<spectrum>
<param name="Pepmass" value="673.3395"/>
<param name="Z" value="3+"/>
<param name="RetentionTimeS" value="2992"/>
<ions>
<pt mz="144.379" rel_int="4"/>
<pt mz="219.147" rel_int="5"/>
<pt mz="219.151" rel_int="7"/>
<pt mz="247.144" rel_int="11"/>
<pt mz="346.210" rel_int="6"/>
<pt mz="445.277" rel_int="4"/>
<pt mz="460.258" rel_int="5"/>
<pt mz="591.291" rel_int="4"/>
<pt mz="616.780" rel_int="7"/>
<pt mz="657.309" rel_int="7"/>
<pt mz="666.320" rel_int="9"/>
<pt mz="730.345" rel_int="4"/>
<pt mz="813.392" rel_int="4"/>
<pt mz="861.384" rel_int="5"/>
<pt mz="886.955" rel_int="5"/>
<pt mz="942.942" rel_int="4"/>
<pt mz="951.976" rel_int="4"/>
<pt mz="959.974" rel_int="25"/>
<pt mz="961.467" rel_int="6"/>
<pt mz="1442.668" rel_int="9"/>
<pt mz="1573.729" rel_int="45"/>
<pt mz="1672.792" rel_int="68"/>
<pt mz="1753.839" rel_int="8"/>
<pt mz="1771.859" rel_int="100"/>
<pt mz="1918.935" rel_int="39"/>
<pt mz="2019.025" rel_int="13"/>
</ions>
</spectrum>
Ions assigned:
m/z 219.151: a2
m/z 247.144: b2
m/z 346.210: b3
m/z 445.277: b4
m/z 460.258: internal-FVVN
m/z 591.291: y15+++
m/z 616.780: y10++
m/z 657.309: y5-H2O
m/z 666.320: y11++
m/z 730.345: y12++
m/z 861.384: y7
m/z 959.974: y16++
m/z 1442.668: y12-NH3
m/z 1573.729: y13
m/z 1672.792: y14
m/z 1753.839: y15-H2O
m/z 1771.859: y15
m/z 1918.935: y16
Peptide call: VFVVNQVNKEGQ[+0.9840]FDEHK (confidence 45%); else VFVVNQVN[+0.9840]KEGQFDEHK (confidence 45%)
Same sequence; the site is what is uncertain.
Protein: Uncharacterized protein (A0A6M4B9T0)
Observed mass: 2016.997 Da

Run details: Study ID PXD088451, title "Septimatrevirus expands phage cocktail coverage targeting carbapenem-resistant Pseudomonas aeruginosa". The enzyme used for digestion was trypsin. Instrument = timsTOF HT.